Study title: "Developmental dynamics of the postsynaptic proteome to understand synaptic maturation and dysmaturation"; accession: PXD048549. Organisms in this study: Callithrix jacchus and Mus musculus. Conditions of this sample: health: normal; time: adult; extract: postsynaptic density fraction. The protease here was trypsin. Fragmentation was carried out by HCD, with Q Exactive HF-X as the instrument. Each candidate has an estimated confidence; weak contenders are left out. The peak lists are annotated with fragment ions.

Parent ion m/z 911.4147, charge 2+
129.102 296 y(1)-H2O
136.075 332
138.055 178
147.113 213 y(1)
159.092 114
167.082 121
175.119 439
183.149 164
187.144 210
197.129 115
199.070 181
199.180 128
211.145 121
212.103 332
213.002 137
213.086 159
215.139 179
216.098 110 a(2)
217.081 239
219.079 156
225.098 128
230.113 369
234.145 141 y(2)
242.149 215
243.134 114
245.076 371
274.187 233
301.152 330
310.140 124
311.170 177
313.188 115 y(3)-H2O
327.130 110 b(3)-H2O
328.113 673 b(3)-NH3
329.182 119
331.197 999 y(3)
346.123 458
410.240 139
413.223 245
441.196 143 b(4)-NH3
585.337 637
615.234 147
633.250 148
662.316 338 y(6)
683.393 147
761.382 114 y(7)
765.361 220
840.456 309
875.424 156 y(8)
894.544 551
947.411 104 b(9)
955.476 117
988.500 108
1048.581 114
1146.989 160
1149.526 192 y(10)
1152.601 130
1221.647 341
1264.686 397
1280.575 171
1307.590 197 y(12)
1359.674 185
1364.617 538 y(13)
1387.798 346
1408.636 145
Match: NETLGGTC[+58.0055]LNVGC[+58.0055]IPSK [90%]
Mods: carboxymethylation on C8 and carboxymethylation on C13; Precursor mass error: -7.5 ppm; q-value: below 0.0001; Precursor neutral mass: 1820.815 Da
Likely co-fragmented peptide: LQSVMPLVDPNSPINAK [z=2] - 242.149 = b(2); 329.182 = b(3); 840.456 = y(8); 955.476 = y(9); 1264.686 = y(12)